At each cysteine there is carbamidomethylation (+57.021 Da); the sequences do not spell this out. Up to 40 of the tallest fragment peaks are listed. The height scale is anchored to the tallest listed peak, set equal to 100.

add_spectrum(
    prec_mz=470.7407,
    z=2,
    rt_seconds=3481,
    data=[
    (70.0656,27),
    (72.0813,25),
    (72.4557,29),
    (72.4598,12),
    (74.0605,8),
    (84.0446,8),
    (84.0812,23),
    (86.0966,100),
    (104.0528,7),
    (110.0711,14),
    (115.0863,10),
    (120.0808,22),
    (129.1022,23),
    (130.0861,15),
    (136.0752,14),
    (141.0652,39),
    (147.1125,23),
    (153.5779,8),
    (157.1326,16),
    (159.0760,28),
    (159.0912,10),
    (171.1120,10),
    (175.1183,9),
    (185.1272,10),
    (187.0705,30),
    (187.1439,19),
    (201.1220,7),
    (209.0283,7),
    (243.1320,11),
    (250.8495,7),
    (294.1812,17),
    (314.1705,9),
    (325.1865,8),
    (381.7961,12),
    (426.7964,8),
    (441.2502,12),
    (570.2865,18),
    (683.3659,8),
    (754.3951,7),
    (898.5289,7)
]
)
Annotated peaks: 147.1125 = y1, 294.1812 = y2, 441.2502 = y3, 570.2865 = y4, 683.3659 = y5, 187.0705 = b2, 129.1022 = y1-H2O, 130.0861 = y1-NH3, 159.0760 = a2, 157.1326 = internal-AI-CO, 185.1272 = internal-AI, 243.1320 = internal-IE, 314.1705 = internal-AIE, 84.0446 = imm E-H2O, 84.0812 = imm K-NH3, 86.0966 = imm L/I, 120.0808 = imm F
Likeliest peptide: ADAIEFFK
Confidence: 0.99
Modifications: none | Chemical formula: C45H65N9O13 | Calculated mass: 939.4702 Da | Taxon: Nitrospira moscoviensis | Order not fixed by the main ion series: A1-D2

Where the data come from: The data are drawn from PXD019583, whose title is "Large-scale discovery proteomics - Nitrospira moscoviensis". Sample: Nitrospira moscoviensis. The proteins underwent trypsin digestion. The peptides were measured on Q Exactive.